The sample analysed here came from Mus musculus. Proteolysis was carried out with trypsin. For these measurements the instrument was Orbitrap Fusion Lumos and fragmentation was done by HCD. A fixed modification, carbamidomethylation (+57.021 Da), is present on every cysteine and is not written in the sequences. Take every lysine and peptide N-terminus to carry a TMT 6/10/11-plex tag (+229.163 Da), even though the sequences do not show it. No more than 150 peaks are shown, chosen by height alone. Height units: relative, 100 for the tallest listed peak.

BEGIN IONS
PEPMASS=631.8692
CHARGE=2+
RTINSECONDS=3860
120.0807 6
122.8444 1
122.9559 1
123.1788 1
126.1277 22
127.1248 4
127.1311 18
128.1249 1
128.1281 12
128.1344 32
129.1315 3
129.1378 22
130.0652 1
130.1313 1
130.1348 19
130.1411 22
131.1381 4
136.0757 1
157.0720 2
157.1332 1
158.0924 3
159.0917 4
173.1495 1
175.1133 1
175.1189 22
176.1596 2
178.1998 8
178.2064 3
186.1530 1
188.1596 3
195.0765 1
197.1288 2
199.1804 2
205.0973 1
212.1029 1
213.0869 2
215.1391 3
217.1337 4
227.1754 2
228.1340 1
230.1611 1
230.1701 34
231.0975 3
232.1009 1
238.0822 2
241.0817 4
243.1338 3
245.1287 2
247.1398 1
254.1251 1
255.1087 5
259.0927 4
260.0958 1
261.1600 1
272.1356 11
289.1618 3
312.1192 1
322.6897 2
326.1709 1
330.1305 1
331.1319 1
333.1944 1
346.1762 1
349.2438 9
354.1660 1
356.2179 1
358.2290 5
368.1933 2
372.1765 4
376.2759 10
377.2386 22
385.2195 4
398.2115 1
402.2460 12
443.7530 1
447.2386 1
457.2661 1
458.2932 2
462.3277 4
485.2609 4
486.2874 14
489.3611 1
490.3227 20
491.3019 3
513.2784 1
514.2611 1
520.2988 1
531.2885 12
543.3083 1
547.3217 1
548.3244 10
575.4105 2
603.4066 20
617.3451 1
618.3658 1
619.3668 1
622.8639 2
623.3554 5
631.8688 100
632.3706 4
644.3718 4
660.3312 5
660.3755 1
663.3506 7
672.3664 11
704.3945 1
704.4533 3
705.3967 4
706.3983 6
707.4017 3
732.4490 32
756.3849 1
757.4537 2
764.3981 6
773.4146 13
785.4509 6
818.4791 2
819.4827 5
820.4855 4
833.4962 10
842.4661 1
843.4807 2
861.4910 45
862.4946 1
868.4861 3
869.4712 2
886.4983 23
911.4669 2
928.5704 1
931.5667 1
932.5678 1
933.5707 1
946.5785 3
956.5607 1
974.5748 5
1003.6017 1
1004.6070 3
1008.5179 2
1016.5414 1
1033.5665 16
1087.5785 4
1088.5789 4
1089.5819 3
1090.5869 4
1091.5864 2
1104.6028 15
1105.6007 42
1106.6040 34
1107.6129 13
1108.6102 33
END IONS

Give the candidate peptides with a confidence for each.
1. FILEEINR, 0.99

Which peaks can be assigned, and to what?
631.8688 -> precursor²⁺ | 861.4910 -> b5 | 230.1701 -> tag ion | 128.1344 -> tag reporter | 732.4490 -> b4 | 886.4983 -> y7 | 129.1378 -> tag reporter | 377.2386 -> b1 | 126.1277 -> tag reporter | 175.1189 -> y1 | 130.1411 -> tag reporter | 490.3227 -> b2 | 603.4066 -> b3 | 130.1348 -> tag reporter | 127.1311 -> tag reporter | 773.4146 -> y6 | 531.2885 -> y4 | 128.1281 -> tag reporter | 402.2460 -> y3 | 272.1356 -> y2-NH3 | 833.4962 -> a5 | 349.2438 -> a1 | 120.0807 -> imm(F) | 974.5748 -> b6 | 623.3554 -> precursor-NH3²⁺ | 660.3312 -> y5 | 127.1248 -> tag reporter | 259.0927 -> EE internal | 462.3277 -> a2 | 241.0817 -> EE-H2O internal | 131.1381 -> tag reporter | 372.1765 -> LEE internal | 385.2195 -> y3-NH3 | 632.3706 -> precursor²⁺+i | 485.2609 -> ILEE internal | 158.0924 -> y1-NH3 | 704.4533 -> a4 | 243.1338 -> LE internal | 215.1391 -> LE-CO internal | 129.1315 -> tag reporter | 289.1618 -> y2 | 868.4861 -> y7-H2O | 946.5785 -> a6 | 231.0975 -> EE-CO internal | 227.1754 -> IL internal | 622.8639 -> precursor-H2O²⁺ | 869.4712 -> y7-NH3 | 575.4105 -> a3 | 199.1804 -> IL-CO internal | 843.4807 -> b5-H2O | 443.7530 -> y7²⁺ | 356.2179 -> ILE internal | 514.2611 -> y4-NH3 | 756.3849 -> y6-NH3 | 513.2784 -> y4-H2O | 130.1313 -> tag reporter | 260.0958 -> EE internal+i | 228.1340 -> IN internal | 128.1249 -> tag reporter | 862.4946 -> b5+i | 354.1660 -> LEE-H2O internal | 956.5607 -> b6-H2O

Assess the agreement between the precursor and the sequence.
Calc. m/z 631.8689, error +0.4 ppm.

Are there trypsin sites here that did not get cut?
None.